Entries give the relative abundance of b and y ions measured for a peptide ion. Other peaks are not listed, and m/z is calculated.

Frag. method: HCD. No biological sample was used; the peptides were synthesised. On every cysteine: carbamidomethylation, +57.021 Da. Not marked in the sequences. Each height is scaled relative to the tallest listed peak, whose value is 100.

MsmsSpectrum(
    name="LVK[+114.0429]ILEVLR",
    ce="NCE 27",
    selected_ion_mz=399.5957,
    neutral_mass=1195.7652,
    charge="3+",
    msms=[(175.119,18,"y1"),(194.139,3,"y3^2+"),(213.160,15,"b2"),(228.152,4,"b3^2+"),(284.694,2,"b4^2+"),(288.203,25,"y2"),(315.203,3,"y5^2+"),(387.271,57,"y3"),(455.298,24,"b3"),(492.814,12,"y7^2+"),(516.314,100,"y4"),(542.348,5,"y8^2+"),(568.382,21,"b4"),(629.398,45,"y5"),(681.466,4,"b5"),(742.482,12,"y6"),(810.508,3,"b6")]
)

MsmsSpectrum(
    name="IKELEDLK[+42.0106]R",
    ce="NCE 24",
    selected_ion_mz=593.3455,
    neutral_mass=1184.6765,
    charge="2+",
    msms=[(175.119,9,"y1"),(242.186,32,"b2"),(345.224,5,"y2"),(371.229,16,"b3"),(458.309,9,"y3"),(484.313,8,"b4"),(536.803,49,"y8^2+"),(573.336,15,"y4"),(613.356,7,"b5"),(702.378,22,"y5"),(728.383,7,"b6"),(815.462,28,"y6"),(944.505,100,"y7"),(1011.572,7,"b8"),(1072.600,2,"y8")]
)

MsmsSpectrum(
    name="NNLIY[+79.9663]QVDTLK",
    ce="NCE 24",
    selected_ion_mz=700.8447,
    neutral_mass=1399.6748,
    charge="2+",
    msms=[(147.113,8,"y1"),(229.093,55,"b2"),(260.197,3,"y2"),(342.177,67,"b3"),(361.245,8,"y3"),(455.261,17,"b4"),(476.271,10,"y4"),(530.260,9,"y8^2+"),(575.340,7,"y5"),(586.802,29,"y9^2+"),(643.823,10,"y10^2+"),(698.291,4,"b5"),(703.398,13,"y6"),(826.349,1,"b6"),(925.418,2,"b7"),(946.428,100,"y7"),(1040.445,2,"b8"),(1059.512,77,"y8"),(1141.493,2,"b9"),(1172.596,31,"y9")]
)

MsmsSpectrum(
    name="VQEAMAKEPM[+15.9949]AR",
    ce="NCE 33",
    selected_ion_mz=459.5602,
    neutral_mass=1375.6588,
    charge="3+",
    msms=[(175.119,12,"y1"),(228.134,43,"b2"),(245.626,9,"y4^2+"),(246.156,5,"y2"),(357.177,8,"b3"),(374.195,21,"y6^2+"),(393.191,3,"y3"),(409.713,26,"y7^2+"),(428.214,3,"b4"),(475.233,28,"y8^2+"),(490.244,100,"y4"),(510.752,37,"y9^2+"),(566.262,23,"b10^2+"),(575.273,46,"y10^2+"),(619.287,54,"y5"),(630.292,18,"b6"),(639.302,15,"y11^2+"),(747.382,35,"y6"),(818.419,30,"y7"),(949.459,8,"y8"),(1020.497,5,"y9")]
)

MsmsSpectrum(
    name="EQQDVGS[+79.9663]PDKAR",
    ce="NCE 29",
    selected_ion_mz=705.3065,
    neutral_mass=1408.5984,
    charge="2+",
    msms=[(175.119,27,"y1"),(246.156,39,"y2"),(258.108,38,"b2"),(374.251,35,"y3"),(386.167,18,"b3"),(455.213,13,"y8^2+"),(512.727,13,"y9^2+"),(576.756,15,"y10^2+"),(586.331,91,"y5"),(600.262,19,"b5"),(753.329,20,"y6"),(810.351,100,"y7"),(909.419,59,"y8"),(1024.446,44,"y9")]
)

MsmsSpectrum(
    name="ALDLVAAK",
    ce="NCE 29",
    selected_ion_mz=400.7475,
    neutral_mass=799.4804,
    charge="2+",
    msms=[(147.113,8,"y1"),(185.128,25,"b2"),(218.150,15,"y2"),(289.187,30,"y3"),(300.155,13,"b3"),(365.229,2,"y7^2+"),(388.255,17,"y4"),(501.340,19,"y5"),(616.366,100,"y6"),(729.451,11,"y7")]
)

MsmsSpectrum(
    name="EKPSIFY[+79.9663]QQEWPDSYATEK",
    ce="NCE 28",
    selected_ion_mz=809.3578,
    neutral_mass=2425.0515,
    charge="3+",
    msms=[(147.113,3,"y1"),(258.145,4,"b2"),(377.203,4,"y3"),(448.240,4,"y4"),(455.711,28,"y8^2+"),(548.751,6,"y9^2+"),(555.314,5,"b5"),(601.268,2,"b9^2+"),(611.304,1,"y5"),(665.789,5,"b10^2+"),(698.336,9,"y6"),(702.382,4,"b6"),(813.362,9,"y7"),(910.415,100,"y8"),(945.412,5,"b7"),(1073.470,9,"b8"),(1084.964,2,"y17^2+"),(1096.495,20,"y9"),(1201.529,3,"b9"),(1225.537,6,"y10"),(1330.572,13,"b10"),(1353.596,1,"y11"),(1516.651,4,"b11")]
)

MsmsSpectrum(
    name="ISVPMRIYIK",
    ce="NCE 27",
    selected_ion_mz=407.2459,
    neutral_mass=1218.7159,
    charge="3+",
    msms=[(147.113,10,"y1"),(201.123,7,"b2"),(260.197,3,"y2"),(423.260,1,"y3"),(460.773,100,"y7^2+"),(510.307,20,"y8^2+"),(553.823,44,"y9^2+"),(823.486,2,"y6"),(920.539,30,"y7"),(960.534,4,"b8")]
)

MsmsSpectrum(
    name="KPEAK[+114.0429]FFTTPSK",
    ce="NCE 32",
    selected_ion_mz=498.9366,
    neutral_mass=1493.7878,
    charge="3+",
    msms=[(147.113,11,"y1"),(226.155,10,"b2"),(234.145,12,"y2"),(267.150,8,"y5^2+"),(331.198,100,"y3"),(334.690,6,"b5^2+"),(340.684,2,"y6^2+"),(355.198,6,"b3"),(408.224,5,"b6^2+"),(426.235,13,"b4"),(432.245,26,"y4"),(481.758,4,"b7^2+"),(533.293,50,"y5"),(535.287,2,"y8^2+"),(635.327,2,"y10^2+"),(668.373,15,"b5"),(674.848,2,"b11^2+"),(680.361,53,"y6"),(683.854,5,"y11^2+"),(815.441,11,"b6"),(827.430,24,"y7"),(962.509,3,"b7")]
)

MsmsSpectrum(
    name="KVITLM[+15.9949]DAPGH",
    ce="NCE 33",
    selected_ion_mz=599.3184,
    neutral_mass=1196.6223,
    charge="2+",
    msms=[(156.077,86,"y1"),(213.098,18,"y2"),(228.171,11,"b2"),(310.151,100,"y3"),(341.255,12,"b3"),(378.671,2,"y7^2+"),(381.188,21,"y4"),(442.302,3,"b4"),(496.215,7,"y5"),(555.386,4,"b5"),(643.250,7,"y6"),(756.334,6,"y7"),(817.449,3,"b7"),(857.382,10,"y8"),(888.486,4,"b8"),(970.466,11,"y9"),(1042.560,2,"b10"),(1069.535,2,"y10")]
)

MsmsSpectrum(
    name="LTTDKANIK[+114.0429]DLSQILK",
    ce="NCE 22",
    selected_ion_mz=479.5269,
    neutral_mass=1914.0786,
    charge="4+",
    msms=[(147.113,6,"y1"),(187.144,19,"y3^2+"),(215.139,21,"b2"),(260.197,4,"y2"),(294.689,1,"y5^2+"),(351.231,2,"y6^2+"),(373.281,3,"y3"),(443.245,6,"b11^3+"),(472.256,2,"b12^3+"),(501.340,5,"y4"),(529.814,8,"y8^2+"),(533.974,3,"y13^3+"),(567.656,100,"y14^3+"),(586.356,4,"y9^2+"),(588.372,14,"y5"),(601.339,70,"y15^3+"),(607.822,3,"b10^2+"),(678.896,1,"y11^2+"),(701.456,5,"y6"),(742.943,3,"y12^2+"),(744.389,3,"b7"),(771.910,2,"b13^2+"),(800.457,5,"y13^2+"),(816.483,11,"y7"),(828.452,3,"b14^2+")]
)

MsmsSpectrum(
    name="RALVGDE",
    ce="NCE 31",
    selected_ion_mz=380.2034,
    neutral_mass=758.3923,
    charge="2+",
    msms=[(148.060,100,"y1"),(228.146,12,"b2"),(263.087,16,"y2"),(341.230,65,"b3"),(440.298,47,"b4"),(497.319,45,"b5"),(612.346,89,"b6")]
)

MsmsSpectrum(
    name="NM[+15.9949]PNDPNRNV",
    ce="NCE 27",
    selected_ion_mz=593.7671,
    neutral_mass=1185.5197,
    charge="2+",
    msms=[(232.129,2,"y2"),(262.086,55,"b2"),(463.228,19,"y8^2+"),(535.228,3,"b9^2+"),(536.746,6,"y9^2+"),(588.208,5,"b5"),(599.326,23,"y5"),(714.353,4,"y6"),(828.396,3,"y7"),(925.449,100,"y8"),(955.405,2,"b8")]
)

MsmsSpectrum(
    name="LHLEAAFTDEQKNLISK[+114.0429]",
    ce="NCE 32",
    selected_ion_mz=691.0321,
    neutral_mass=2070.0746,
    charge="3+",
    msms=[(251.150,100,"b2"),(261.156,49,"y1"),(348.188,94,"y2"),(364.234,32,"b3"),(442.237,2,"b8^2+"),(461.272,10,"y3"),(493.277,13,"b4"),(564.314,14,"b5"),(574.356,3,"y4"),(635.351,34,"b6"),(688.399,3,"y5"),(692.349,2,"b12^2+"),(749.370,17,"b13^2+"),(782.420,19,"b7"),(805.912,11,"b14^2+"),(816.494,7,"y6"),(854.431,5,"y14^2+"),(862.454,3,"b15^2+"),(883.467,7,"b8"),(998.494,10,"b9"),(1127.537,7,"b10"),(1188.622,5,"y9"),(1255.595,12,"b11"),(1289.670,3,"y10")]
)